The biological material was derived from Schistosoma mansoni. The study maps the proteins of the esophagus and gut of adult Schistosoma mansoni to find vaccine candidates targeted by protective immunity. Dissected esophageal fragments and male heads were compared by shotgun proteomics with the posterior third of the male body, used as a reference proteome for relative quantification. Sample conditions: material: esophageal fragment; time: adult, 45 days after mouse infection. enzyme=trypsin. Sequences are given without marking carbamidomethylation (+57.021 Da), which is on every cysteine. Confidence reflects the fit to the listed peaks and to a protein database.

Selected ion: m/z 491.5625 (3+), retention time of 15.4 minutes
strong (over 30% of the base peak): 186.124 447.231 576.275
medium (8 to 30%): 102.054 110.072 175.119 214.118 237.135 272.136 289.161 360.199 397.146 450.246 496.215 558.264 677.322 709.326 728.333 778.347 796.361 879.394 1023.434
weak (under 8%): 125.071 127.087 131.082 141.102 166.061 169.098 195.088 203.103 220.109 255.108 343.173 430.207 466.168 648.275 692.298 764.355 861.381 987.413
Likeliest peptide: NVVHGSDSTESANR
Match confidence: firm, 99%
Calculated monoisotopic mass: 1471.6651 Da
Cleavages seen: 9 of 13
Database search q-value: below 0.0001
Source protein: Nucleoside diphosphate kinase (Smp_092750, A0A3Q0KJ78)
Location: 106-119
Protein's organism: Schistosoma mansoni
Fragment matches:
imm(E) 102.054
imm(H) 110.072
y1 175.119
a2 186.124
int. HG 195.088
b2 214.118
int. VH 237.135
y2-NH3 272.136
y2 289.161
y3-NH3 343.173
y3 360.199
int. HGSD 397.146
y4-NH3 430.207
y4 447.231
b4 450.246
y5-H2O 558.264
y5 576.275
y6 677.322
b7-NH3 692.298
b7 709.326
y7 764.355
b8-H2O 778.347
b8 796.361
y10 1023.434